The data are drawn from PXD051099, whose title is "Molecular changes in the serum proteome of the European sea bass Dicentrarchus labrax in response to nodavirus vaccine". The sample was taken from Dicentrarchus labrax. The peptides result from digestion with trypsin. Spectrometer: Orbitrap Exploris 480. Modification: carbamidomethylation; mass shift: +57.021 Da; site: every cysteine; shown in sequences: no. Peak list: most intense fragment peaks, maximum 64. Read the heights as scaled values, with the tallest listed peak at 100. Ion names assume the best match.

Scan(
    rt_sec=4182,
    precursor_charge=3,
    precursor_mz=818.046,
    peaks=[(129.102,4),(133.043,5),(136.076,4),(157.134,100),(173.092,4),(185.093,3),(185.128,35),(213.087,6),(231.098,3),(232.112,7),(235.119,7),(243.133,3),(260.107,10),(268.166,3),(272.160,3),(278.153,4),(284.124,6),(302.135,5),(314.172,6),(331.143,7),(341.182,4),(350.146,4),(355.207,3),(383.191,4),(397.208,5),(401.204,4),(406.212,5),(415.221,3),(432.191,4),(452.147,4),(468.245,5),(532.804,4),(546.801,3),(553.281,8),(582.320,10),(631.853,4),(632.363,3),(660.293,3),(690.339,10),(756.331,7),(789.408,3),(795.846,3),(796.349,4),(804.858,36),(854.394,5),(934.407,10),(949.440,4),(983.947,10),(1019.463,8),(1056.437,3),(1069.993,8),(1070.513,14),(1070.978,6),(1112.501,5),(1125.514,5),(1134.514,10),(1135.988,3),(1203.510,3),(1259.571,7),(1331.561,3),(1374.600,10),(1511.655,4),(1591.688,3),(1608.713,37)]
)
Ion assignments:
m/z 278.15: y2 +MK
m/z 406.21: y3 +Q
m/z 553.28: y4 +F
m/z 690.34: y5 +H
m/z 789.41: y6 +V
m/z 949.44: y7 +C
m/z 1112.50: y8 +Y
m/z 1259.57: y9 +F
m/z 1374.60: y10 +D
m/z 1511.66: y11 +H
m/z 756.33: y11++
m/z 1608.71: y12 +P
m/z 804.86: y12++
m/z 854.39: y13++ +V
m/z 934.41: y14++ +C
m/z 983.95: y15++ +V
m/z 1019.46: y16++ +A
m/z 1069.99: y17++ +T
m/z 1134.51: y18++ +E
m/z 185.13: b2 +AI
m/z 314.17: b3 +E
m/z 415.22: b4 +T
m/z 129.10: y1-H2O
m/z 1591.69: y12-NH3
m/z 795.85: y12-H2O++
m/z 796.35: y12-NH3++
m/z 397.21: b4-H2O
m/z 468.25: b5-H2O
m/z 157.13: a2
m/z 173.09: internal-TA
m/z 213.09: internal-ET-H2O
m/z 231.10: internal-ET
m/z 232.11: internal-VC-CO
m/z 235.12: internal-PH
m/z 243.13: internal-IE
m/z 260.11: internal-VC
m/z 272.16: internal-TAV
m/z 284.12: internal-ETA-H2O
m/z 302.14: internal-ETA
m/z 331.14: internal-AVC
m/z 350.15: internal-PHD
m/z 401.20: internal-ETAV
m/z 432.19: internal-TAVC
m/z 133.04: immonium C(cam)
m/z 136.08: immonium Y
Call: AIETAVCVPHDFYCVHFQMK
Confidence in the match: near certain, 99%
Chemical formula: C110H162N28O30S3
Bond coverage: 17 of 19
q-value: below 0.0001
Protein: Serpin peptidase inhibitor, clade G (C1 inhibitor), member 1 (serping1, A0A8C4IUI1)
Species: Dicentrarchus labrax
Precursor neutral mass: 2451.116 Da